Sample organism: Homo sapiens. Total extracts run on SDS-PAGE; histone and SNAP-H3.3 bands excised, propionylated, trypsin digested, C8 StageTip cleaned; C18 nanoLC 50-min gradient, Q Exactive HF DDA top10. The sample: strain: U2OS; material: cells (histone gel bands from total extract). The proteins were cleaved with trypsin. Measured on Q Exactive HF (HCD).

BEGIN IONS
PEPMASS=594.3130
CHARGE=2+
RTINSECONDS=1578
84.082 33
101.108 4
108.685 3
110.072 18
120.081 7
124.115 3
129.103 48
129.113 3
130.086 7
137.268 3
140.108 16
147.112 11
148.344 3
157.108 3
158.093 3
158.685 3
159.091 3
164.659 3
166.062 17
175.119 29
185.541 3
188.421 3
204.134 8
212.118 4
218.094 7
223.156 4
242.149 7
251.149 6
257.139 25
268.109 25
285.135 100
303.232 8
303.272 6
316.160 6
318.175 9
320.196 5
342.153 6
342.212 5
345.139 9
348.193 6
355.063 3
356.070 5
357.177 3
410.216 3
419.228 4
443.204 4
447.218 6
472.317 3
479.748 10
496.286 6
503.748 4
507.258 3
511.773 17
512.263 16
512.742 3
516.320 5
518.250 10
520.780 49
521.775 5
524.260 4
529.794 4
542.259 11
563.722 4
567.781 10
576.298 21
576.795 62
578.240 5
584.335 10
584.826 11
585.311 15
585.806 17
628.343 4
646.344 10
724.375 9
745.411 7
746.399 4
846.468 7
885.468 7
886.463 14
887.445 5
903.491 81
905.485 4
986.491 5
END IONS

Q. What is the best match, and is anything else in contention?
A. {"FHGTVKAENGK": "almost certain"}

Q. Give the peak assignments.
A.
imm(K-17): 84.082
imm(K): 101.108
imm(H): 110.072
imm(F): 120.081
y1-18: 129.103
y1-17: 130.086
y1: 147.112
y2: 204.134
a2: 257.139
b2: 285.135
y3: 318.175
b3: 342.153
b4: 443.204
y4: 447.218
y10-18^2: 511.773
b10-18^2: 512.263
b10-17^2: 512.742
y5: 518.250
y10^2: 520.780
b5-18: 524.260
precursor-18^2: 585.311
precursor-17^2: 585.806
y6-18: 628.343
y6: 646.344
b7-17: 724.375
y7: 745.411
y8: 846.468
y9-18: 885.468
y9-17: 886.463
y9: 903.491

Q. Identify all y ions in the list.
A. y1, y2, y3, y4, y5, y6, y7, y8, y9 and y10.

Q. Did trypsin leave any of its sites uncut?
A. The missed-cleavage count is 1, with no cut after K6.

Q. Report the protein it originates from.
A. Glyceraldehyde-3-phosphate dehydrogenase (GAPDH, P04406), residues 56 to 66.

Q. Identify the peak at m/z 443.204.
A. You are looking at b4 at m/z 443.204, which corresponds to the first 4 residues (FHGT), charge 1+.